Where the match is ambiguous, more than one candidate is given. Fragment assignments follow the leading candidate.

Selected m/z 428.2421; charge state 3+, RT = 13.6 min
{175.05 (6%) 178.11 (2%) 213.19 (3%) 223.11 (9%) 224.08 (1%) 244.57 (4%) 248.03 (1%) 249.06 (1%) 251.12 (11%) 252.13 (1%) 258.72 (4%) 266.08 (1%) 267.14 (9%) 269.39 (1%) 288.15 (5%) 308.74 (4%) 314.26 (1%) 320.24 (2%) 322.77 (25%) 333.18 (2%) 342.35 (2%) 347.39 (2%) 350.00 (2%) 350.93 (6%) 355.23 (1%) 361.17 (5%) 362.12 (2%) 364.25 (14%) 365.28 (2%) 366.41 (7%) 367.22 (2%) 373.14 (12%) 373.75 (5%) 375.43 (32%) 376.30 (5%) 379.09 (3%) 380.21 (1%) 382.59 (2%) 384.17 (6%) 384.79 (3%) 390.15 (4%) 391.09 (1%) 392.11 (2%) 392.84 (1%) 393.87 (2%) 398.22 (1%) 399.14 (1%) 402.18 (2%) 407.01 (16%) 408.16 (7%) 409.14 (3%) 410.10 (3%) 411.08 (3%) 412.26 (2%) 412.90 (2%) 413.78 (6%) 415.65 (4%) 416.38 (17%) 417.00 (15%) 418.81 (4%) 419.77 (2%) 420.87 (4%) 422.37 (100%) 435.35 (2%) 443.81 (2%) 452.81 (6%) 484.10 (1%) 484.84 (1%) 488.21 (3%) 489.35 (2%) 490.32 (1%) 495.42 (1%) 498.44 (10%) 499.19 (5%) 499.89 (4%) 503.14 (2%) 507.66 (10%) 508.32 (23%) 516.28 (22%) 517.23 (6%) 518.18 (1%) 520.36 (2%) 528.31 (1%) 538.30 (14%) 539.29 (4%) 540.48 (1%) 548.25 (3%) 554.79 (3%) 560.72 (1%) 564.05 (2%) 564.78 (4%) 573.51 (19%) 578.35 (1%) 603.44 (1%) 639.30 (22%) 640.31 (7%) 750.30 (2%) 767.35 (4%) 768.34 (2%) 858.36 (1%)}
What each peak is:
prec-H2O^3: 422.37
y6-H2O^2: 375.43
b5^2: 322.77
y5: 639.30
b4: 516.28
y9^2: 573.51
y4: 538.30
b6^2: 373.14
b2: 251.12
b8^2: 498.44
a2: 223.11
y5 isotope: 640.31
b4 isotope: 517.23
y7^2: 452.81
y6^2: 384.17
y1: 175.05
y2: 288.15
b3-H2O: 361.17
y4 isotope: 539.29
y6: 767.35
b9^2: 554.79
b3: 379.09
y5^2: 320.24
y6 isotope: 768.34
b3 isotope: 380.21
Interpretation: HIQHQTIHIR
Confidence: firm
Could also be: nothing close
Calculated mass: 1281.7054 Da
Precursor mass error: -0.8 ppm
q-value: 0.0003

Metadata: Conditions of this sample: run type: standard; material: synthetic tryptic peptide pool. Mass spectrometer Orbitrap Fusion ETD, fragmentation CID. Fragments were measured at unit resolution, so match them within 0.5 m/z. No biological sample was used; the peptides were synthesised.